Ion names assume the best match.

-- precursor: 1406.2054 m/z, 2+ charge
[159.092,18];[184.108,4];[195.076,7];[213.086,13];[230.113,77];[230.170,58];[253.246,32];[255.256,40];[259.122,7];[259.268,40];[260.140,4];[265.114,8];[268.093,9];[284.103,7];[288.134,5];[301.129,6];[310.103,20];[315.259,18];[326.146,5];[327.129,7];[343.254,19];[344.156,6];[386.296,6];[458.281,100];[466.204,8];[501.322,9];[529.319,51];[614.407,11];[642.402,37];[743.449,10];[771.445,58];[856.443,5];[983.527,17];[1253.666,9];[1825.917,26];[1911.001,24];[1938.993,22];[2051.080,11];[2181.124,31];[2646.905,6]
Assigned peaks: [(230.113, "y2"), (344.156, "y3"), (343.254, "b1"), (458.281, "b2"), (529.319, "b3"), (642.402, "b4"), (771.445, "b5"), (983.527, "b7"), (1253.666, "b9"), (856.443, "b13++"), (1825.917, "b15"), (1938.993, "b16"), (2181.124, "b18"), (213.086, "y2-NH3"), (326.146, "y3-H2O"), (327.129, "y3-NH3"), (315.259, "a1"), (501.322, "a3"), (614.407, "a4"), (743.449, "a5"), (1911.001, "a16"), (260.140, "TW-CO internal"), (288.134, "TW internal"), (301.129, "WN internal"), (159.092, "W immonium"), (230.170, "cleaved tag")]
Candidate: [+229.1629]-LDALEPDNRIESEGGLIETWNPN (99%)
Mods: a TMT 6/10/11-plex tag on the N-terminus | Precursor error: +1.3 ppm | Matched intensity: 76% | Backbone bonds with an ion: 13 of 22 | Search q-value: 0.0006 | Neutral mass: 2810.396 Da | Peptide ends: one end was not made by the enzyme | Residues whose order the peaks leave open: P6-D7, N8-R9, I10-E13, I17-E18, T19-W20, P22-N23

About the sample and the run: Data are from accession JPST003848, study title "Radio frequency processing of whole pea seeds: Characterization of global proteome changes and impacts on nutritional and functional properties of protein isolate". Sample from Lathyrus oleraceus subsp. oleraceus. Recorded for this sample: material: seed protein isolate. The enzyme used for digestion was trypsin. Note that the instrument was Q Exactive.